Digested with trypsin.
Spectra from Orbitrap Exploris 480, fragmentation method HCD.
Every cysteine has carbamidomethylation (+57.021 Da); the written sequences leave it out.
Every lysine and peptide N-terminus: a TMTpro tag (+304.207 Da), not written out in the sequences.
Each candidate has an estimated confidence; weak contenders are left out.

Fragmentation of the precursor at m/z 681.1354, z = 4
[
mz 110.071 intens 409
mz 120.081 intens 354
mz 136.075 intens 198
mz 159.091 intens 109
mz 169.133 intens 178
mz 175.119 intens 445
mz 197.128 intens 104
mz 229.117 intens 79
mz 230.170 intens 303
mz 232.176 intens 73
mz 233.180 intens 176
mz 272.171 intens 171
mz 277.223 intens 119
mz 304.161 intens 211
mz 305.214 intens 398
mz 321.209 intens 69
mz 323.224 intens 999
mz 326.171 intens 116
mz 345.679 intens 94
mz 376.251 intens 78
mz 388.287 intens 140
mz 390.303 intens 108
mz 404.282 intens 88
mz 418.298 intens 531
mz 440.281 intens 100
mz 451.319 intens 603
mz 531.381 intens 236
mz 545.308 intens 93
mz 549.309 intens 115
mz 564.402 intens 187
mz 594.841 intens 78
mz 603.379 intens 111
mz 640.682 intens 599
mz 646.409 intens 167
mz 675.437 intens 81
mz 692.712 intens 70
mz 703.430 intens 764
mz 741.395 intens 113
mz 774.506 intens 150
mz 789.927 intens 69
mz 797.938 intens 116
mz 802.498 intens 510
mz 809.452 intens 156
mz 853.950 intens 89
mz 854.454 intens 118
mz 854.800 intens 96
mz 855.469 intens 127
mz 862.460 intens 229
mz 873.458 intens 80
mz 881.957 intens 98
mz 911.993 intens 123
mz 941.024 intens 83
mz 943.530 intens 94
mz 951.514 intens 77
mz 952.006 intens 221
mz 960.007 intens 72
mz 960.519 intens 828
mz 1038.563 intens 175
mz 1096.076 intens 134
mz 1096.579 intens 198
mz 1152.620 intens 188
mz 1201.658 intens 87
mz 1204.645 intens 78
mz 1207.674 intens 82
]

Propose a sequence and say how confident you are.
IIDGVPVEITEKETREER
Confidence: confident, 99%

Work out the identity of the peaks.
169.133 internal-VP-CO
175.119 y1
197.128 internal-VP
229.117 internal-ID
304.161 y2
305.214 intact tag
326.171 internal-PVE
345.679 y5^2+
390.303 a1
418.298 b1
531.381 b2
640.682 y13^3+
646.409 b3
675.437 a4
692.712 y15^3+
703.430 b4
741.395 y9^2+
774.506 a5
797.938 y10^2+
802.498 b5
853.950 y11-NH3^2+
854.454 y11-NH3^2+ iso1
862.460 y11^2+
911.993 y12^2+
951.514 y13-H2O^2+
952.006 y13-NH3^2+
960.519 y13^2+
1038.563 y15^2+
1096.076 y16^2+
1096.579 y16^2+ iso1
1152.620 y17^2+